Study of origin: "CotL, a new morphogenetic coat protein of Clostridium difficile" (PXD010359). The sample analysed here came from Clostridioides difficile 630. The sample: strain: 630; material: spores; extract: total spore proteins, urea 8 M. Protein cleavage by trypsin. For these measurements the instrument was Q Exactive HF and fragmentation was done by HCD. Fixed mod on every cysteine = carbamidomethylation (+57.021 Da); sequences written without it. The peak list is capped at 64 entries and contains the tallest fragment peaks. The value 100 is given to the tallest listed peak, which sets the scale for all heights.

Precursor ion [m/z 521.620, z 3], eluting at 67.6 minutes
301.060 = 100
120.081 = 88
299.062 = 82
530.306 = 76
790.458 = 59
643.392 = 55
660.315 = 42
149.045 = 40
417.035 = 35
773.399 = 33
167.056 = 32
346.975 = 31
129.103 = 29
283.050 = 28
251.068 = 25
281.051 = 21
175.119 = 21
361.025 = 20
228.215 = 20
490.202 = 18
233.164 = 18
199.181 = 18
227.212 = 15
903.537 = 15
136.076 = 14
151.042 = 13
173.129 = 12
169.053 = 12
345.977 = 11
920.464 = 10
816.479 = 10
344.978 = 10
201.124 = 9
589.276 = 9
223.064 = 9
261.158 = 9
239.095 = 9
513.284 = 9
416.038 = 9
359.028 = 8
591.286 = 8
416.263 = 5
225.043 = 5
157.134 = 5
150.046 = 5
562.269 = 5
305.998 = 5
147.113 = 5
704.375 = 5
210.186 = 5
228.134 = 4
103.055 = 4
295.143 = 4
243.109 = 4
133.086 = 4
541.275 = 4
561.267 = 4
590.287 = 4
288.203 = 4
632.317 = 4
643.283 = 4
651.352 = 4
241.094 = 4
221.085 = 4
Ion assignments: y1 +R = 175.12; y2 +L = 288.20; y3 +Q = 416.26; y4 +N = 530.31; y5 +I = 643.39; y6 +F = 790.46; y7 +I = 903.54; b4 = 490.20; b5 +V = 589.28; b5^2 = 295.14; b6 +A = 660.32; b7 +I = 773.40; b8 +F = 920.46; y4-NH3 = 513.28; b6-NH3 = 643.28; a6 = 632.32; immonium F = 120.08
Candidates, best first:
#1 KSNCVAIFINQLR: very strong, 99%
PTMs: only the fixed ones; Chemical formula: C68H115N21O19S; Monoisotopic mass: 1561.8399 Da; Cleavages seen: 9 of 12; Neutral mass: 1561.838 Da